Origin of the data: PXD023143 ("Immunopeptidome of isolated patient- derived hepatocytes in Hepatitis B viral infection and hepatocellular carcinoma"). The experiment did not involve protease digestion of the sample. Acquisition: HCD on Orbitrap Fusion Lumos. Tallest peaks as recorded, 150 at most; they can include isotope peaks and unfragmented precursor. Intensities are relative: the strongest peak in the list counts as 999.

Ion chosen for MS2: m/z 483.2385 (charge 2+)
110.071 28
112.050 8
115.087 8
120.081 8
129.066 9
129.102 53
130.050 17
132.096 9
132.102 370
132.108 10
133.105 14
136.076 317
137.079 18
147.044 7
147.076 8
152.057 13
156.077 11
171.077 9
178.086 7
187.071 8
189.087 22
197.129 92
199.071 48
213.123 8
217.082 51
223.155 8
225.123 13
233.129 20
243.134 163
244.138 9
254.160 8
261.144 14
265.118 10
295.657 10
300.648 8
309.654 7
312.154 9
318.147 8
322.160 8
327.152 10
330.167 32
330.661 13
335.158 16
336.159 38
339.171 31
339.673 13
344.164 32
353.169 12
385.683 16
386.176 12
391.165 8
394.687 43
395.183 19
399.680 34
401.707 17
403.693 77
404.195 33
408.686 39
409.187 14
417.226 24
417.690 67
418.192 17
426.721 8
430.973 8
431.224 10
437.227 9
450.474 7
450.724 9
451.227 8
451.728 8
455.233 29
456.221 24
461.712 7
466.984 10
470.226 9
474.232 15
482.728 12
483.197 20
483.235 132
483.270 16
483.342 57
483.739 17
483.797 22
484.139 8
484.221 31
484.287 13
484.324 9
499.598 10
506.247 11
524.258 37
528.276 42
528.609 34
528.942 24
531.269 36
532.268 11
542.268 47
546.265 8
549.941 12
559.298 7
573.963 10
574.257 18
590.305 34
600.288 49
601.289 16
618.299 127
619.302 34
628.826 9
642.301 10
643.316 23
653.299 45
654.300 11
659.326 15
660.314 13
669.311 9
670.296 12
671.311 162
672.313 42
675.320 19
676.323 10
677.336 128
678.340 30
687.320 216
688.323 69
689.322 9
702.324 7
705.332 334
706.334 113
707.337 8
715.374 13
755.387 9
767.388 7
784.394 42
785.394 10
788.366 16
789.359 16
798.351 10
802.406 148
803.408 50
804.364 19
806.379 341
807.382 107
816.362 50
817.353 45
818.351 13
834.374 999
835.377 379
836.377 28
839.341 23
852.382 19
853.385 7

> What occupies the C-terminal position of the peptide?
Leucine or isoleucine, L/I.

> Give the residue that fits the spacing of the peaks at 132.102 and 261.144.
The residue mass of glutamate (E) is 129.043, which matches the gap of 129.042.

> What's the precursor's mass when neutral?
Evaluating 2 × (m/z − 1.00728) gives 964.462 Da.

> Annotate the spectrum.
132.102 -> y1 | 261.144 -> y2 | 802.406 -> y8 | 401.707 -> y8(2+) | 417.226 -> b3 | 531.269 -> b5 | 618.299 -> b6 | 309.654 -> b6(2+) | 705.332 -> b7 | 353.169 -> b7(2+) | 834.374 -> b8 | 417.690 -> b8(2+) | 243.134 -> y2-18 | 330.167 -> y3-18 | 784.394 -> y8-18 | 600.288 -> b6-18 | 300.648 -> b6-18(2+) | 687.320 -> b7-18 | 344.164 -> b7-18(2+) | 816.362 -> b8-18 | 817.353 -> b8-17 | 408.686 -> b8-18(2+) | 233.129 -> a2 | 590.305 -> a6 | 677.336 -> a7 | 806.379 -> a8 | 474.232 -> precursor-18(2+) | 483.235 -> precursor(2+) | 189.087 -> SE-28 internal | 199.071 -> SE-18 internal | 217.082 -> SE internal | 254.160 -> PR internal | 455.233 -> PRGGS internal | 542.268 -> PRGGSS internal | 136.076 -> immonium Y | 133.105 -> y1 M+1 | 137.079 -> immonium Y M+1 | 244.138 -> y2-18 M+1 | 409.187 -> b8-18(2+) M+1 | 418.192 -> b8(2+) M+1 | 483.739 -> precursor(2+) M+1 | 532.268 -> b5 M+1 | 601.289 -> b6-18 M+1 | 619.302 -> b6 M+1 | 678.340 -> a7 M+1 | 688.323 -> b7-18 M+1 | 689.322 -> b7-18 M+2 | 706.334 -> b7 M+1 | 707.337 -> b7 M+2 | 785.394 -> y8-18 M+1 | 803.408 -> y8 M+1 | 807.382 -> a8 M+1 | 818.351 -> b8-17 M+1 | 835.377 -> b8 M+1 | 836.377 -> b8 M+2

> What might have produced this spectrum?
YPRGGSSEI
Est. probability: 99%

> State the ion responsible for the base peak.
The signal at m/z 834.374 corresponds to b8, namely the first 8 residues (YPRGGSSE), charge 1+.

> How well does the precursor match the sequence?
The computed m/z is 483.2380; the error is therefore +1.1 ppm.

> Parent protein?
All-trans-retinol 13,14-reductase (RETSAT, Q6NUM9), residues 291 to 299.

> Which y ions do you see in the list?
y1, y2 and y8.